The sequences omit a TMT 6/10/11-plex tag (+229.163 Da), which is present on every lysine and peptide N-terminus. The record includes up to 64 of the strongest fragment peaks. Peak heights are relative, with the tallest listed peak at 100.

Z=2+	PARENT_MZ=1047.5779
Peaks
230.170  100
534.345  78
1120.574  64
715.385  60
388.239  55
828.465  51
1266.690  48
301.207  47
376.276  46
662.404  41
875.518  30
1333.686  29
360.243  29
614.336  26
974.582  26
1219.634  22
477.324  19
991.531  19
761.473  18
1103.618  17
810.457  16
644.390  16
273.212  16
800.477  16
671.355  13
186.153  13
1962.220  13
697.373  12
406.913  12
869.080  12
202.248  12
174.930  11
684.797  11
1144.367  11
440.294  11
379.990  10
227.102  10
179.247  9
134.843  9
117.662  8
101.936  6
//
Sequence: ASPETIYEVNVQGTK
Estimated probability: 0.99
PTMs: only the fixed ones
Precursor error: +0.1 ppm
Backbone bonds with an ion: 13 of 14
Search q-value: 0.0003
Species: Canis lupus
Neutral mass: 2093.141 Da
Residues whose order the peaks leave open: P3-E4
Fragment annotation:
227.102	internal PE
230.170	cleaved tag
273.212	a1+
301.207	b1+
360.243	a2+
376.276	y1+
388.239	b2+
477.324	y2+
534.345	y3+
614.336	b4+
644.390	y4-H2O+
662.404	y4+
697.373	b5-H2O+
715.385	b5+
761.473	y5+
800.477	a6+
810.457	b6-H2O+
828.465	b6+
875.518	y6+
974.582	y7+
991.531	b7+
1103.618	y8+
1120.574	b8+
1219.634	b9+
1266.690	y9+
1333.686	b10+

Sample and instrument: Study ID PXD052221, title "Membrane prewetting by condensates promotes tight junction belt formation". The sample material stems from Canis lupus familiaris. Conditions of this sample: strain: MDCK-II. Protein cleavage by trypsin. Data were collected on Orbitrap Fusion Lumos.